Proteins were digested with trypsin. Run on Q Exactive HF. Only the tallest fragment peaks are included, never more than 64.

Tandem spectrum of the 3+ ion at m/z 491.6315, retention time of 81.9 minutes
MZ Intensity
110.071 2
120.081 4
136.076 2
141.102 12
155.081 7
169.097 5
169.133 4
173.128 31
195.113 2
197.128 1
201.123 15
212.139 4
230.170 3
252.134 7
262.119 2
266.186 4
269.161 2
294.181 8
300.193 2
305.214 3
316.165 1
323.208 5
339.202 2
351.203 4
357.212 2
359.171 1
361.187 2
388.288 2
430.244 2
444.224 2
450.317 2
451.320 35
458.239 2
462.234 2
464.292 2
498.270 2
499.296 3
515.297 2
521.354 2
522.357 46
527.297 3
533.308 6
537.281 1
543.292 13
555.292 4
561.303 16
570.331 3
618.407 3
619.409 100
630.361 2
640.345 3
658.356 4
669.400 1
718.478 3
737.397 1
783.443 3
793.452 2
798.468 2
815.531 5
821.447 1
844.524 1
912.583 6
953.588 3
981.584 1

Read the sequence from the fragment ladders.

The precursor appears at m/z 491.6315 with charge 3+; its neutral mass is 1471.873 Da.

y ladder, starting at 19.018 for water plus a proton, read from the C-terminus:
y1 451.320: +432.302 = K(+304.21)
y2 522.357: +71.037 = A
y3 619.409: +97.052 = P
y4 718.478: +99.069 = V
y5 815.531: +97.053 = P
y6 912.583: +97.052 = P
Last y -> MH+ (whole peptide): 560.30 = an open gap

Here is the b series, read from the N-terminus and starting from a proton (1.007):
b2 201.123: +200.116 = a gap consistent with L/I + S, or T + V
b3 300.193: +99.070 = V
b4 357.212: +57.019 = G
b6 561.303: +204.091 = a gap consistent with F + G
b7 658.356: +97.053 = P

From these steps alone: [200.116 Da]VG[204.091 Da]PPVPAK[TMTpro].

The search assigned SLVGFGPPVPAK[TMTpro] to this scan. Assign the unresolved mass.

200.116: SL, 200.116 by calculation
204.091: FG, 204.090 by calculation
Total: 1471.872 Da calculated, 1471.873 Da from the precursor.

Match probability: 99%
Assigned peaks:
m/z 120.081: imm F
m/z 141.102: PA-CO internal
m/z 155.081: GP internal
m/z 169.097: PA internal
m/z 169.133: PV-CO internal
m/z 173.128: a2
m/z 195.113: PP internal
m/z 197.128: PV internal
m/z 201.123: b2
m/z 252.134: GPP internal
m/z 262.119: GFG internal
m/z 294.181: PPV internal
m/z 300.193: b3
m/z 305.214: cleaved tag
m/z 339.202: b4-H2O
m/z 351.203: GPPV internal
m/z 357.212: b4
m/z 359.171: GFGP internal
m/z 361.187: VGFG internal
m/z 451.320: y1
m/z 522.357: y2
m/z 533.308: a6
m/z 543.292: b6-H2O
m/z 561.303: b6
m/z 619.409: y3
m/z 630.361: a7
m/z 640.345: b7-H2O
m/z 658.356: b7
m/z 718.478: y4
m/z 737.397: b8-H2O
m/z 815.531: y5
m/z 912.583: y6